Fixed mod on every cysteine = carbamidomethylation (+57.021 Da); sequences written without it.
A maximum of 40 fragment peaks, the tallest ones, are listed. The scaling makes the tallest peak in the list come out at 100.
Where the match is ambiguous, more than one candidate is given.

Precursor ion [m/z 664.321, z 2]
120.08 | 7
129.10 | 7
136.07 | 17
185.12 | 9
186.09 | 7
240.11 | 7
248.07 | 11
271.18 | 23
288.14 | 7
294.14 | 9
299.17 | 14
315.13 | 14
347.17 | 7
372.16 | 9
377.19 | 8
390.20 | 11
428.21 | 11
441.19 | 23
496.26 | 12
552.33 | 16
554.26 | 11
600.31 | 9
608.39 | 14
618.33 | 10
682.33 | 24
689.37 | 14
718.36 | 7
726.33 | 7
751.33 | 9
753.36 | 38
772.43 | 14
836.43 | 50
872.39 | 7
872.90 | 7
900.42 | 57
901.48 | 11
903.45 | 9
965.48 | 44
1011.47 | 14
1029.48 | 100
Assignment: GGAIEFAQLM(+15.99)M(+15.99)K [99%]
Matched intensity: 69%; Backbone bonds with an ion: 8 of 11
Assigned peaks:
120.08 | 7 imm F
129.10 | 7 y1-H2O
136.07 | 17 unknown
185.12 | 9 unknown
186.09 | 7 b3
240.11 | 7 unknown
248.07 | 11 unknown
271.18 | 23 a4
288.14 | 7 unknown
294.14 | 9 y2
299.17 | 14 b4
315.13 | 14 unknown
347.17 | 7 int FAQ
372.16 | 9 unknown
377.19 | 8 y6(2+)
390.20 | 11 int IEF
428.21 | 11 b5
441.19 | 23 y3
496.26 | 12 unknown
552.33 | 16 unknown
554.26 | 11 y4
600.31 | 9 unknown
608.39 | 14 unknown
618.33 | 10 y5-CH4SO
682.33 | 24 y5
689.37 | 14 unknown
718.36 | 7 unknown
726.33 | 7 unknown
751.33 | 9 unknown
753.36 | 38 y6
772.43 | 14 unknown
836.43 | 50 y7-CH4SO
872.39 | 7 unknown
872.90 | 7 unknown
900.42 | 57 y7
901.48 | 11 unknown
903.45 | 9 unknown
965.48 | 44 y8-CH4SO
1011.47 | 14 y8-H2O
1029.48 | 100 y8

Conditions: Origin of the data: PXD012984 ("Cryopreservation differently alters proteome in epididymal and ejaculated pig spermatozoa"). Sample species: Sus scrofa domesticus. The study compares the proteome of fresh and frozen-thawed boar spermatozoa taken from the cauda epididymis and from the ejaculate of the same boars, which differ in how well they survive freezing. Four sperm sources (fresh and frozen-thawed, epididymal and ejaculated) were quantified by SWATH with three technical replicates each. Conditions of this sample: material: spermatozoa. The enzyme used for digestion was trypsin. Acquisition was done on TripleTOF 5600.